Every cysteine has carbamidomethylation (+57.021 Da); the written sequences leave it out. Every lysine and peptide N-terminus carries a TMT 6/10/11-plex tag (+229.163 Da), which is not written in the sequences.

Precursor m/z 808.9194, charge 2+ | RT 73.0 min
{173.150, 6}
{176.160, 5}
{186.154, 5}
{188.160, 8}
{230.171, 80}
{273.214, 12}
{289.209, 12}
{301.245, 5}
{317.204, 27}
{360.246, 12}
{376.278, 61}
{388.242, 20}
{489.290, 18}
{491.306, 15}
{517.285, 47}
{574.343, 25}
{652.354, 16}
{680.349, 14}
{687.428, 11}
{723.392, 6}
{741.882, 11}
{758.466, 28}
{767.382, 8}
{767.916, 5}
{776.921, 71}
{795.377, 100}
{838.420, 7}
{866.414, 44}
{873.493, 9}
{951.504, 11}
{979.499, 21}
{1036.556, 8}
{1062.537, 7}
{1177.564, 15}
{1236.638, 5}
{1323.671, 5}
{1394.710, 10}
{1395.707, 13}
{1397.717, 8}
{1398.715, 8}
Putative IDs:
- SAEYDALM[Oxidation]DK 0.99
Mods: oxidation on M8
Elemental formula: C64[13C]8H115N13[15N]2O24S
Calculated mass: 1615.8169 Da
Error: +4.5 ppm
Intensity explained: 87%
Stretches of unproven order: none
Identified fragments:
- tag ion, 230.171
- a1, 289.209
- b1, 317.204
- a2, 360.246
- y1, 376.278
- b2, 388.242
- a3, 489.290
- y2, 491.306
- b3, 517.285
- y3-CH4SO, 574.343
- a4, 652.354
- b4, 680.349
- y4-CH4SO, 687.428
- y5-CH4SO, 758.466
- a5, 767.382
- precursor-CH4SO²⁺, 776.921
- b5, 795.377
- a6, 838.420
- b6, 866.414
- y6-CH4SO, 873.493
- a7, 951.504
- b7, 979.499
- y7-CH4SO, 1036.556
- b8-CH4SO, 1062.537
- b9-CH4SO, 1177.564
- y9-CH4SO, 1236.638

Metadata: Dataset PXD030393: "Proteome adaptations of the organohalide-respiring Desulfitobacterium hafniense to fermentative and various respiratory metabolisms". Sample from Desulfitobacterium hafniense DCB-2. Sample conditions: strain: DCB-2; material: cells; extract: OFF-Gel peptide fraction; fraction: 01. Proteolysis: trypsin. Which instrument and fragmentation? Orbitrap Fusion Lumos and HCD.